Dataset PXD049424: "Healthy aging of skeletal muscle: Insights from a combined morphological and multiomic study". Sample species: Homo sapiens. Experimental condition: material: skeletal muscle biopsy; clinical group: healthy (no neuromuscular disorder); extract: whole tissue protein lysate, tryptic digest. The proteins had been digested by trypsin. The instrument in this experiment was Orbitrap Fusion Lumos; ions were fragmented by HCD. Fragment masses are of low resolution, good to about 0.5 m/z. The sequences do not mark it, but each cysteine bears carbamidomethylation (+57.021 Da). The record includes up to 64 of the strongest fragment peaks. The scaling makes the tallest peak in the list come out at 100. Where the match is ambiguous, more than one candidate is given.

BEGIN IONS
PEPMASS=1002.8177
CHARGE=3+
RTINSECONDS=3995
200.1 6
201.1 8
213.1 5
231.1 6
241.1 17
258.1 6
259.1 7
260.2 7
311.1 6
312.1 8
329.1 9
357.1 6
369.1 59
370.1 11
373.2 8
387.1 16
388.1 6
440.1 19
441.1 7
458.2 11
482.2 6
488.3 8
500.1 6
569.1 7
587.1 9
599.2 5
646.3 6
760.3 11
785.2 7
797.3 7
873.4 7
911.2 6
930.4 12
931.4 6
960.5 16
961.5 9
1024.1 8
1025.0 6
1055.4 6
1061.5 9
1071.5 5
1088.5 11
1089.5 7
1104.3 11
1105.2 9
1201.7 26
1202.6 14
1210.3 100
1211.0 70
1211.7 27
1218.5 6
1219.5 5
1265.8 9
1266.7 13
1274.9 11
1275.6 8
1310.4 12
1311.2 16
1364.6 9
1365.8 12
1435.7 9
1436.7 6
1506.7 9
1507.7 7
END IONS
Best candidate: EEQAEPDGTEVADKAAYLQSLNSADLLK via the M+1 peak (tentative) / EEQAEPDGTEVADKAAYLQ[Deamidated]SLNSADLLK (tentative)
Neutral mass: 3005.431 Da (M+1 peak)
Annotation (top candidate):
1210.3,y23++
369.1,b3-H2O
1201.7,y11
440.1,b4-H2O
241.1,b2-H2O
960.5,y9 or y18++
387.1,b3
1202.6,y11 isotope
1310.4,y25++
1274.9,y24++
458.2,b4
1104.3,y21++
1088.5,y10
760.3,y7
1265.8,y24-H2O++
1435.7,y13
1506.7,y14
587.1,b5
1364.6,y12 or b26-H2O++
488.3,y4
373.2,y3
259.1,b2
1089.5,y10 isotope
1507.7,y14 isotope
873.4,y8
569.1,b5-H2O
646.3,y6
1436.7,y13 isotope
231.1,a2
388.1,b3 isotope
911.2,y17++
1071.5,y10-NH3